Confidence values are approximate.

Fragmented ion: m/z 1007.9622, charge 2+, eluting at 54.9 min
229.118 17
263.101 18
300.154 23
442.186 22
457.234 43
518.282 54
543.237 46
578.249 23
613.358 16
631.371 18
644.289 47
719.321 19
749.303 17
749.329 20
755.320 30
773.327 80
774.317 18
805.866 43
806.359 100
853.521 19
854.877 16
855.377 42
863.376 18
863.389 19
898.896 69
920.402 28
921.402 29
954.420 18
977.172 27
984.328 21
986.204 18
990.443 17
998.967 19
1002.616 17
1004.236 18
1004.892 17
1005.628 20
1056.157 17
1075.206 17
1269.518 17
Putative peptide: PNTETTEFSDFDLLDALS (fairly confident)
Modified residues: none
Molecular formula: C88H131N19O35
Monoisotopic mass: 2013.9055 Da
Backbone bonds with an ion: 8 of 17
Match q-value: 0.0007
From protein: Kininogen-1 (Kng1, O08677)
Residues: 644-661
Organism: Mus musculus
Precursor neutral mass: 2013.910 Da
Order not fixed by the main ion series: P1-E4, S9-F11, L14-S18
Peak labels: int LDA = 300.154, b4 = 442.186, y5 = 518.282, b5 = 543.237, y6-H2O = 613.358, y6 = 631.371, b6 = 644.289, b7-H2O = 755.320, b7 = 773.327, b8 = 920.402, b8 M+1 = 921.402, parent-H2O++ = 998.967, b11 = 1269.518

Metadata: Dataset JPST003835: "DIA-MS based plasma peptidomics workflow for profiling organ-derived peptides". Organism of origin: Mus musculus. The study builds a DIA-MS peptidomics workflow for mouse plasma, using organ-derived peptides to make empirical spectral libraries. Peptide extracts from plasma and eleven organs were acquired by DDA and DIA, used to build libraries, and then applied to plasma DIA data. Sample details: material: plasma; extract: endogenous peptide extract. Data were acquired on peptides that had not been treated with a protease. Acquisition was done on timsTOF HT.